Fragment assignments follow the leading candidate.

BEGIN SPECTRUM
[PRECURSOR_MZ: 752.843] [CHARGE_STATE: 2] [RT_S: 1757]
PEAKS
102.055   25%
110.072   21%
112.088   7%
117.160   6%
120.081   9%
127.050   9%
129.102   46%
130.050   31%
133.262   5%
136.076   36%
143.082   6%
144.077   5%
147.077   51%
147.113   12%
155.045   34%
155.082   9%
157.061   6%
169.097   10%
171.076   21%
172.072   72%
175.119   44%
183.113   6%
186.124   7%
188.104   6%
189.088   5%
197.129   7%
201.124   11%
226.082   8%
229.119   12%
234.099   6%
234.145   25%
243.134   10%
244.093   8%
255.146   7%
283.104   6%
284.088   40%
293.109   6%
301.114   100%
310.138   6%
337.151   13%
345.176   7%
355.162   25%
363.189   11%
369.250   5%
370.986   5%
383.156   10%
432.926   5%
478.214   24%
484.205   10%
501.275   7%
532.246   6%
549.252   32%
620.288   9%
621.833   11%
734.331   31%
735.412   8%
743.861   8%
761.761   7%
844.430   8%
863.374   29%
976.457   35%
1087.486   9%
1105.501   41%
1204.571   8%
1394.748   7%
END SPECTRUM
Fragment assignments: y(1) +K = 147.113 | y(2) +S = 234.145 | y(3) +E = 363.189 | y(4) +D = 478.214 | y(5) +A = 549.252 | y(6) +A = 620.288 | y(7) +N = 734.331 | y(8) +E = 863.374 | y(9) +L = 976.457 | y(10) +E = 1105.501 | y(11) +V = 1204.571 | b(2) +GN = 172.072 | b(3) +E = 301.114 | y(1)-H2O = 129.102 | y(3)-H2O = 345.176 | y(10)-H2O = 1087.486 | b(2)-NH3 = 155.045 | b(3)-H2O = 283.104 | b(3)-NH3 = 284.088 | b(4)-NH3 = 383.156 | a(2) = 144.077 | internal-AA = 143.082 | internal-EV-CO = 201.124 | internal-NE-H2O = 226.082 | internal-EV = 229.119 | internal-EL = 243.134 | internal-NE = 244.093 | imm. E = 102.055
Proposed sequence: GNEVELENAADESK
Conf.: 99%
Mods: none
Theoretical neutral mass: 1503.6689 Da
Source protein: ATP-dependent translocase ABCB1 (ABCB1, P08183)
Location: 632-645
Taxon: Homo sapiens

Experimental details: The sample material stems from Homo sapiens. Recorded for this sample: material: brain microvessels; extract: tryptic peptides (FASP). The enzyme used for digestion was trypsin. Fragmentation: HCD; instrument: Q Exactive HF.